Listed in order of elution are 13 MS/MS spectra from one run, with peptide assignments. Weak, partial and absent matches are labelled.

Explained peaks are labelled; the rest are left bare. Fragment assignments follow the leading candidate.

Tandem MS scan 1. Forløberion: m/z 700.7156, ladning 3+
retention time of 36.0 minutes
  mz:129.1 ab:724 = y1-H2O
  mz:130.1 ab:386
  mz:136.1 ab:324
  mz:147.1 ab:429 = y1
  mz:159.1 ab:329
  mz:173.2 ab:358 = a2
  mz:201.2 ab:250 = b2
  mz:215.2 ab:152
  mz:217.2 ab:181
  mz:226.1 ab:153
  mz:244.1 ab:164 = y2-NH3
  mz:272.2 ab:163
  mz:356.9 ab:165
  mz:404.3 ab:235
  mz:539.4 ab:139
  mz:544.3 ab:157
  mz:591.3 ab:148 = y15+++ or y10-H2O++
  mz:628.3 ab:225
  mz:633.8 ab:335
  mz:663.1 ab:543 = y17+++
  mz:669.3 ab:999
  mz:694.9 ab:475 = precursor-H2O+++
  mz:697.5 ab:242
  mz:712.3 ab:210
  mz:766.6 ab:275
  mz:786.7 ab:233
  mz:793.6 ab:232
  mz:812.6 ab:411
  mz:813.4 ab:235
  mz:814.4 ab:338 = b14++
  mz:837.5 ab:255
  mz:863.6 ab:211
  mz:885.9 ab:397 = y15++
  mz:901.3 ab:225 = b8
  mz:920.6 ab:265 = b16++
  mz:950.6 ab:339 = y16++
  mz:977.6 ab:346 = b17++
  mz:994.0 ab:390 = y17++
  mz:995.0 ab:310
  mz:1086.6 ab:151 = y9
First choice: LSEGEKEQISEQLRVLNK (0.99)
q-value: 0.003

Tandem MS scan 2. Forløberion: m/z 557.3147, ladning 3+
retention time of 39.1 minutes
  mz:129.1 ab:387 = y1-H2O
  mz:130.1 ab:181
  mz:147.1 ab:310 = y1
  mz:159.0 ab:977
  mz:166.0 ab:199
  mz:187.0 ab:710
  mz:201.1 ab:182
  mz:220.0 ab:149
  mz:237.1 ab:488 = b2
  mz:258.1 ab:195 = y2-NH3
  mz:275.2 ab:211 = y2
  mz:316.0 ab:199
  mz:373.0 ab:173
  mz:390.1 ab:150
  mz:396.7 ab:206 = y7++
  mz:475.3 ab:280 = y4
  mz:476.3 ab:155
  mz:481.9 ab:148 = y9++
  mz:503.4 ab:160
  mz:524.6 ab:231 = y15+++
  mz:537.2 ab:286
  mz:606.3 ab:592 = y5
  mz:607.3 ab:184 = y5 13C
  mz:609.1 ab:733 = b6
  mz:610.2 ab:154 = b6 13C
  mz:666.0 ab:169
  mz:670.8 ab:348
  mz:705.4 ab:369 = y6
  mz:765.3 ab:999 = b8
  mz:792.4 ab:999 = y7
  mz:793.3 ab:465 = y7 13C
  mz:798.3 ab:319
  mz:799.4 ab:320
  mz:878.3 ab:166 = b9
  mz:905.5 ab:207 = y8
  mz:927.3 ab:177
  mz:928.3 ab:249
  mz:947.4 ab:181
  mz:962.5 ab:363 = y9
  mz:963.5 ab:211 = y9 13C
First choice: VHGSIDVGLSVMSIKK (0.99)
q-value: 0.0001

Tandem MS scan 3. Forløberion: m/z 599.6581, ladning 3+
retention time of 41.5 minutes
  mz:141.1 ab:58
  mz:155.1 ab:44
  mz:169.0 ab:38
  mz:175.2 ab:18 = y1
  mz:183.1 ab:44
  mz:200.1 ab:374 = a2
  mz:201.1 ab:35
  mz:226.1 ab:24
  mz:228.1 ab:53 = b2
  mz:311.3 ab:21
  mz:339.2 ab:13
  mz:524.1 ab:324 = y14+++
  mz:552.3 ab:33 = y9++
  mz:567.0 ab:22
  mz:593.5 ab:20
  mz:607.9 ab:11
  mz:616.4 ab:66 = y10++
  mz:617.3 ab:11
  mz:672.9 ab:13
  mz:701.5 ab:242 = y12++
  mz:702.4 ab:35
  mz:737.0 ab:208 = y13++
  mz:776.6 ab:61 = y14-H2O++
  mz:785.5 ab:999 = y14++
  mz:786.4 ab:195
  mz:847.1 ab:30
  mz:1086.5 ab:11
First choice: NIPAGLQSMNQALQRR (0.90)
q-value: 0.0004

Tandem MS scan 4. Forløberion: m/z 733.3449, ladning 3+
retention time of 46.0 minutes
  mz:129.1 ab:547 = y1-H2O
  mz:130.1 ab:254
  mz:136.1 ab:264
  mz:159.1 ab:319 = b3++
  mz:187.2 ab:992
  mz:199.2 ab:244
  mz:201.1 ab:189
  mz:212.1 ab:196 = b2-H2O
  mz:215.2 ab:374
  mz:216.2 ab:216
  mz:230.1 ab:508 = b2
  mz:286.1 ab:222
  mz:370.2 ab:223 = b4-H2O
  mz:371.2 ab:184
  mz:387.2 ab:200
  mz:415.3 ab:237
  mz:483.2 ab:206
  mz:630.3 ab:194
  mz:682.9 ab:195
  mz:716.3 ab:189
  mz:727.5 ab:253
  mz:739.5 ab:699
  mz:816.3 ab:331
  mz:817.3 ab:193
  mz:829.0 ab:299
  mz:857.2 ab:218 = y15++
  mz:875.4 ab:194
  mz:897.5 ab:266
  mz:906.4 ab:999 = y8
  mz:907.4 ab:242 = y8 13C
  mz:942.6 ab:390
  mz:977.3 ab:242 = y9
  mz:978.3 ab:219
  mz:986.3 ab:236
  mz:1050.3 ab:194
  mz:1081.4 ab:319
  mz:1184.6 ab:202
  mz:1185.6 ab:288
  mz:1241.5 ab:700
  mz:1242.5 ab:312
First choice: TQSAPNFTDMQANCVDISKK (0.60)

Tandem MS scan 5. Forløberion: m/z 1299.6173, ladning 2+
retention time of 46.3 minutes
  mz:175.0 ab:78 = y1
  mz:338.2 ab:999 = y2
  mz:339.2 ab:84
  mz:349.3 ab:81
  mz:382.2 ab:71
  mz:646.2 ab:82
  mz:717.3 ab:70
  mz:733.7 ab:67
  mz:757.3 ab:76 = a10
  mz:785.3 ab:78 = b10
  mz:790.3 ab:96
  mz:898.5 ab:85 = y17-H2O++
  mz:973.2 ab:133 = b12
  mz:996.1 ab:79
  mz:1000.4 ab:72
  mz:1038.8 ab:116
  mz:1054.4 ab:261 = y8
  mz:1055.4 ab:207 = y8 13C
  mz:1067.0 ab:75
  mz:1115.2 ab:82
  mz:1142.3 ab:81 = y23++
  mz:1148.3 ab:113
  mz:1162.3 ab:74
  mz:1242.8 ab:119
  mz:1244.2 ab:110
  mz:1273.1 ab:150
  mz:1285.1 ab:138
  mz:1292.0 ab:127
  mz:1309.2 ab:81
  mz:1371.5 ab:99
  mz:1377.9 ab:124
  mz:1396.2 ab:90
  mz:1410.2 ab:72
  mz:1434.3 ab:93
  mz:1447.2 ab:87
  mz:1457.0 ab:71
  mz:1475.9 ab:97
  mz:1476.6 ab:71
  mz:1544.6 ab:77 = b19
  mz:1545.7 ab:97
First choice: SGLGLGAASASTSGSGPADSVMRQDYR (0.60)

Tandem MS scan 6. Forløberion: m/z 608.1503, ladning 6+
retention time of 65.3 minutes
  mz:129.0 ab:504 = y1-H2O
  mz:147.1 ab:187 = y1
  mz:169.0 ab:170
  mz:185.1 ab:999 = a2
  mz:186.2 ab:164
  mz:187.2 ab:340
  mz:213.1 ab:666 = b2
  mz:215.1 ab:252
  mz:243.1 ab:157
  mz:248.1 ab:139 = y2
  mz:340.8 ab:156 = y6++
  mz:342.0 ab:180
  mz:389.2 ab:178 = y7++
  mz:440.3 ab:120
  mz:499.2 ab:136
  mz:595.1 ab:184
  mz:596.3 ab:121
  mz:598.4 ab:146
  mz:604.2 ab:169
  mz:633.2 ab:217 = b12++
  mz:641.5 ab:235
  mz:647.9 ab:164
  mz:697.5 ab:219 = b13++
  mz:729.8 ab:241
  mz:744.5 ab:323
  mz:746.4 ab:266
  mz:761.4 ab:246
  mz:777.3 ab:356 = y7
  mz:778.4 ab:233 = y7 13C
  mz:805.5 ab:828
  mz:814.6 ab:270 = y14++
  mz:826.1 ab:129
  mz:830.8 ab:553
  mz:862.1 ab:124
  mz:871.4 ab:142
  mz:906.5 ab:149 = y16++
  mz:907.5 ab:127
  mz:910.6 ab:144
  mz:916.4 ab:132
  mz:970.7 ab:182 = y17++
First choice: IVITGDADIDHDQVLVQAIKEAKEQHPDMSVTK (0.90)
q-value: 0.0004

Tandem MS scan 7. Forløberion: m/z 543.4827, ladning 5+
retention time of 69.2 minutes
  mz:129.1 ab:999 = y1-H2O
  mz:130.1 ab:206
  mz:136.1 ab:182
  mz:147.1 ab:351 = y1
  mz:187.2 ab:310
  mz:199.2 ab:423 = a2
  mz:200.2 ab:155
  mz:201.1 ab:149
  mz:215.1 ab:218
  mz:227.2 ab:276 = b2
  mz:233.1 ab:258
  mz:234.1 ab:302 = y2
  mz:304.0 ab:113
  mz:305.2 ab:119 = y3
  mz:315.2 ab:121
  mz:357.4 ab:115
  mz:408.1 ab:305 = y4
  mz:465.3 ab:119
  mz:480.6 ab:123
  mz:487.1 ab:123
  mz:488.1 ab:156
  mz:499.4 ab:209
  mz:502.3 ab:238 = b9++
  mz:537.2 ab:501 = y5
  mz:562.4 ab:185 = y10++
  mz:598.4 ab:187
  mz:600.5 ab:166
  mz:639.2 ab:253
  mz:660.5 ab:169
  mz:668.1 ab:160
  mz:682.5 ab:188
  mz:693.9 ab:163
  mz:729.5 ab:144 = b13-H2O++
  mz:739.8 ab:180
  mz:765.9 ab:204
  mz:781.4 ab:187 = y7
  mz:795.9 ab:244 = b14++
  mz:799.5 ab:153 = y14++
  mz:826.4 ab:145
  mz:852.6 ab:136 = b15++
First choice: LLGKEVPEHITEEDLKTLMECASK (0.99)
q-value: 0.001

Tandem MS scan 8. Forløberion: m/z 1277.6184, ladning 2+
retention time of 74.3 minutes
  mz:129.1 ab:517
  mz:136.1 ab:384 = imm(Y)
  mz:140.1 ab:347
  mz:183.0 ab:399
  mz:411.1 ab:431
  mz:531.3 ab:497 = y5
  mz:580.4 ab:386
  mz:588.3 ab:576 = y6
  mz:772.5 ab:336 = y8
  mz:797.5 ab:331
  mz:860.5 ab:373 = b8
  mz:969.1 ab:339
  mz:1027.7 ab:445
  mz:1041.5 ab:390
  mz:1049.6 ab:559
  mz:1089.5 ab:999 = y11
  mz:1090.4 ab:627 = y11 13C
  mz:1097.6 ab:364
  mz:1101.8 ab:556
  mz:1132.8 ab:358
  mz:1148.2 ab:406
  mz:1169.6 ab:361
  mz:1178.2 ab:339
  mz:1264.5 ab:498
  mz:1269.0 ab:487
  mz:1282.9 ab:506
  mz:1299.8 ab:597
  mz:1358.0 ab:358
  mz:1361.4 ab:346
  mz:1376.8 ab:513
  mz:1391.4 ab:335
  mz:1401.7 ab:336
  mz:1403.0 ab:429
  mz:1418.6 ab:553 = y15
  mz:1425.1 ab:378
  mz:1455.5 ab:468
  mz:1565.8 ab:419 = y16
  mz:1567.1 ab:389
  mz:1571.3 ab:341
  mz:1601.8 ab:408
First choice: SPGEYVNIEFGSGQPGYLAGPATSR (0.90)
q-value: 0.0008

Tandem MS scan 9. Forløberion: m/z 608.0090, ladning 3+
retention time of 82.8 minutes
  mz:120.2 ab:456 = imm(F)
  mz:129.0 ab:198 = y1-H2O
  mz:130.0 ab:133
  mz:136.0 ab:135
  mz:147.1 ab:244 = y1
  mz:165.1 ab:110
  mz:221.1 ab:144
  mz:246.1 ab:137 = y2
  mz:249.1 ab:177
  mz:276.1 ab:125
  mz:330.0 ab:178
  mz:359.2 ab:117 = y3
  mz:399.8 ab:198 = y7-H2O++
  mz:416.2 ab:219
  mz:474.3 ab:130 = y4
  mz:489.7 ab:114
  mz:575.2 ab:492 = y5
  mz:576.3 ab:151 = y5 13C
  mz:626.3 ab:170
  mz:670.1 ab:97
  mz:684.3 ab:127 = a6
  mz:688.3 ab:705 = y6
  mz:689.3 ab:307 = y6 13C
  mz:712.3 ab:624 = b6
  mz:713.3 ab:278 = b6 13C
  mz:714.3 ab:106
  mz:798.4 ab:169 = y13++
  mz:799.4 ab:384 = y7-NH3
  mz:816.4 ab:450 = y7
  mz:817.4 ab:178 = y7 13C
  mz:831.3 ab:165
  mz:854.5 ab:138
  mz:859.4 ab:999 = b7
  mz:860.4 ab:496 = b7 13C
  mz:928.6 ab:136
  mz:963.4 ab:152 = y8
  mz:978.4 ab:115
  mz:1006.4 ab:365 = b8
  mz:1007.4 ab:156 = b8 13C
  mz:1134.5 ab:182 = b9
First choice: LLREAEFFQLTDLVK (0.99)
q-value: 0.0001

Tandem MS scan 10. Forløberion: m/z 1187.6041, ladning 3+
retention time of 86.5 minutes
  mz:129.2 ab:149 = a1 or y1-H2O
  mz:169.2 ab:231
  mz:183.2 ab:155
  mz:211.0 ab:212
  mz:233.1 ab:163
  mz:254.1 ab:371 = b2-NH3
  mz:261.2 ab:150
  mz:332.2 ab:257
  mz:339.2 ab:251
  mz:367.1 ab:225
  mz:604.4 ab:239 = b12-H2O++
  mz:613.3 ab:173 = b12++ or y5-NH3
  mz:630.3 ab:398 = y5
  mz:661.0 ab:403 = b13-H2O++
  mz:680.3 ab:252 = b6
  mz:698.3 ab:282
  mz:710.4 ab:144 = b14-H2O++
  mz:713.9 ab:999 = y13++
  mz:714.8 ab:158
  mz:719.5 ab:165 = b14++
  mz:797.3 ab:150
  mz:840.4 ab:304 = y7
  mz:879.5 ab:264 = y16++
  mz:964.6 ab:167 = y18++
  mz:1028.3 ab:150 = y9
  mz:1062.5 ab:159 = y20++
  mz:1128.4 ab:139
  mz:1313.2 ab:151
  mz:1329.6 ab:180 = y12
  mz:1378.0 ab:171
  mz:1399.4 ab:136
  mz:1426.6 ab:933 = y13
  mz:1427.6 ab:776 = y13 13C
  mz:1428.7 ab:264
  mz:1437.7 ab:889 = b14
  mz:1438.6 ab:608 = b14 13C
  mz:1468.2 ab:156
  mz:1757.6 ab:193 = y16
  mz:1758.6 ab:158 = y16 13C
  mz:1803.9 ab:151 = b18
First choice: RNPQALSQGDASLVPVGLPYAPPTCGMPLPQEEK (0.90)
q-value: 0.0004

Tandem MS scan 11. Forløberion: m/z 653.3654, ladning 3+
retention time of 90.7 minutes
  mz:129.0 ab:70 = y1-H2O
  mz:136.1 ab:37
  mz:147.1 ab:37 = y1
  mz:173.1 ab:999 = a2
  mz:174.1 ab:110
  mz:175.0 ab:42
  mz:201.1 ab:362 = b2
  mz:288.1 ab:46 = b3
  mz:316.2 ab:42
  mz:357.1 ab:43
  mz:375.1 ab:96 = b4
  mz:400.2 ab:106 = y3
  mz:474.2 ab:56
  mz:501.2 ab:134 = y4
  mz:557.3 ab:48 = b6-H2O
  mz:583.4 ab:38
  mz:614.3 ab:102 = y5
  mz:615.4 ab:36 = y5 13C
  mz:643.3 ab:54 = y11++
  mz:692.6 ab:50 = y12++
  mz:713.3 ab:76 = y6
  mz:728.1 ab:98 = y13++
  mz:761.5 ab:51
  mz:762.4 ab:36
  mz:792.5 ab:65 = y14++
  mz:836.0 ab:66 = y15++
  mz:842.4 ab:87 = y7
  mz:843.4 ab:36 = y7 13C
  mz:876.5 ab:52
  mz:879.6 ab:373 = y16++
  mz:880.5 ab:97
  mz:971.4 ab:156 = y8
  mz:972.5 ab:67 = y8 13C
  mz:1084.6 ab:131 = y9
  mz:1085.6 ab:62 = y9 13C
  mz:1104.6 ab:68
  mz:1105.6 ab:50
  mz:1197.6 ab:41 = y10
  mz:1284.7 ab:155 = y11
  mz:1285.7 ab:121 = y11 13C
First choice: TVSSEAVSLLEEVITPRK (0.99)
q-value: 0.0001

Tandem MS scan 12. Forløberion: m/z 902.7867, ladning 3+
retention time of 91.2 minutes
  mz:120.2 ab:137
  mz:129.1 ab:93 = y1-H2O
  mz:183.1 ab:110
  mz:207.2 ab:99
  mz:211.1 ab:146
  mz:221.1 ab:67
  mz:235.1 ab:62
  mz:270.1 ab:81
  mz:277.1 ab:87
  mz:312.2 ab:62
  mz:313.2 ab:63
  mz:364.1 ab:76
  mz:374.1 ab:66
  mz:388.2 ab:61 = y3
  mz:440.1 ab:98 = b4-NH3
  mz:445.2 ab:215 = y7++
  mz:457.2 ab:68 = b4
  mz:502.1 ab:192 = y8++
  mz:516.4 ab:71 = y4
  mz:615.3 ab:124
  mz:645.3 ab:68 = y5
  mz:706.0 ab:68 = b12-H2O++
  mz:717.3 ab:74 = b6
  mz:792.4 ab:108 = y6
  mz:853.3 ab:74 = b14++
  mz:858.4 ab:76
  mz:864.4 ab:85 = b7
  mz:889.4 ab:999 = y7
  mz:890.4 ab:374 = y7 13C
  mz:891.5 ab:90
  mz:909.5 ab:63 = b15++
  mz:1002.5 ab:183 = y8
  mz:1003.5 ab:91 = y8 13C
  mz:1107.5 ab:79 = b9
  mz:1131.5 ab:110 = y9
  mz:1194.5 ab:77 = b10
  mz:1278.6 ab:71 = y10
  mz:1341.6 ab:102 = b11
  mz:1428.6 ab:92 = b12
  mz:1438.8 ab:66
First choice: KTLNPYFNESFSFEIPFEQIQK (0.99)
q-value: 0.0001

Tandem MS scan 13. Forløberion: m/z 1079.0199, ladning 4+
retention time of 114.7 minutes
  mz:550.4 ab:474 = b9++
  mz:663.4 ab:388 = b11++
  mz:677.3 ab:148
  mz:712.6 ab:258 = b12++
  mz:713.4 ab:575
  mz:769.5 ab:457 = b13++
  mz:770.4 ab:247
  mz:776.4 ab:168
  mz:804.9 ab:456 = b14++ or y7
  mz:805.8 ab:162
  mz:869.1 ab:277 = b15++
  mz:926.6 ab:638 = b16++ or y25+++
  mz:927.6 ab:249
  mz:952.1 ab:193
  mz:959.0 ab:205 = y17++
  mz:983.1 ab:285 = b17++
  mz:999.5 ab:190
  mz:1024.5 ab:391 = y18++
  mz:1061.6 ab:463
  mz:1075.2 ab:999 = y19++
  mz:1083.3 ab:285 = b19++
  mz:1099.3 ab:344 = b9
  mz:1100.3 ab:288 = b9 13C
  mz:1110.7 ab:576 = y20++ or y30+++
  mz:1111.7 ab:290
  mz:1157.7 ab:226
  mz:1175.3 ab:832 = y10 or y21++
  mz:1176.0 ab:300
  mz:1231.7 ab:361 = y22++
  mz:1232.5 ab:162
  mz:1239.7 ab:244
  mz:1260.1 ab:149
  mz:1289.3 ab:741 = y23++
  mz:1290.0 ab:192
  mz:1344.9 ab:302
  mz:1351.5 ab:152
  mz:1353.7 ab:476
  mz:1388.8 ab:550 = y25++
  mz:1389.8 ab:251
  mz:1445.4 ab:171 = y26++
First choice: SFNNHRPMDPEVIAQDIEATMNSALNELQELERQSSAK (0.90)
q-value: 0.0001

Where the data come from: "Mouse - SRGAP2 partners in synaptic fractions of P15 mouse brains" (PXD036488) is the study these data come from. Species of origin: Mus musculus. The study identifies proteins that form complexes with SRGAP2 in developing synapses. Experimental condition: strain: Swiss; material: brain synaptic membrane fraction; time: postnatal day 15; extract: co-immunoprecipitation, on-bead tryptic digest. Proteins were digested with trypsin. Fragmentation: HCD; instrument: Orbitrap Fusion. MS2 resolution: low (0.5 m/z tolerance).